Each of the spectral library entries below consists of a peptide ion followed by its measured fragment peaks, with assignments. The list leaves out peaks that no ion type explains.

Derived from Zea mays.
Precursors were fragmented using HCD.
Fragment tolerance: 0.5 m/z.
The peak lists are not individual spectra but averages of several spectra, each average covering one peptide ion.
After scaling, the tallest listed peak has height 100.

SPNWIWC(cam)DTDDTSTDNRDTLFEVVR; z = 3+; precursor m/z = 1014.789
- 1223.36 = 100 y20++
- 1279.87 = 34 y21++
- 827.08 = 30 y14++
- 1130.20 = 29 y19++
- 624.92 = 28 y10++
- 992.62 = 28 y17++
- 457.17 = 22 a4
- 485.15 = 19 b4
- 159.08 = 16 immonium W
- 1050.16 = 16 y18++
- 884.56 = 16 y15++
- 185.10 = 15 b2
- 299.10 = 13 b3
- 175.07 = 12 y1
- 1372.86 = 12 y22++
- 187.11 = 10 y3++
- 598.29 = 10 b5
- 863.39 = 9 y7
- 468.16 = 7 b4-NH3
- 570.29 = 6 a5
- 864.34 = 5 y7 isotope
- 1429.48 = 5 y23++
- 282.01 = 5 b3-NH3
- 1248.70 = 4 y10
- 373.19 = 4 y3
How sure: 0.99

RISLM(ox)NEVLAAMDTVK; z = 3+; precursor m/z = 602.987
- 848.55 = 100 y8
- 735.48 = 90 y7
- 860.52 = 82 b7
- 959.58 = 59 b8
- 617.44 = 55 b5
- 664.44 = 54 y6
- 731.51 = 49 b6
- 430.77 = 40 b7++
- 470.37 = 38 b4
- 947.58 = 26 y9
- 593.45 = 24 y5
- 861.57 = 23 b7 isotope
- 849.60 = 23 y8 isotope
- 442.41 = 17 a4
- 357.23 = 17 b3
- 960.64 = 16 b8 isotope
- 736.54 = 16 y7 isotope
- 347.24 = 15 y3
- 732.56 = 15 b6 isotope
- 147.09 = 14 y1
- 618.42 = 14 b5 isotope
- 471.40 = 13 b4 isotope
- 462.35 = 12 y4
- 665.43 = 11 y6 isotope
- 832.49 = 10 a7
- 270.20 = 8 b2
How sure: 0.99

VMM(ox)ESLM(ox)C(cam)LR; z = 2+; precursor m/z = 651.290
- 175.11 = 100 y1
- 203.06 = 94 a2
- 924.41 = 81 y7
- 795.31 = 80 y6
- 708.26 = 60 y5
- 1071.41 = 57 y8
- 448.18 = 53 y3
- 925.36 = 45 y7 isotope
- 536.36 = 43 y8++
- 595.20 = 39 y4
- 601.94 = 38 y9++
- 231.10 = 36 b2
- 378.06 = 33 b3
- 707.30 = 31 b6
- 1072.45 = 31 y8 isotope
- 796.37 = 29 y6 isotope
- 158.11 = 25 y1-NH3
- 709.35 = 24 y5 isotope
- 449.38 = 20 y3 isotope
- 213.04 = 19 b2-H2O
How sure: 0.99

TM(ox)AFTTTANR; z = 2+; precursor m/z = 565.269
- 881.40 = 100 y8
- 663.30 = 56 y6
- 882.37 = 54 y8 isotope
- 810.38 = 48 y7
- 320.07 = 28 b3
- 562.24 = 25 y5
- 664.34 = 14 y6 isotope
How sure: 0.99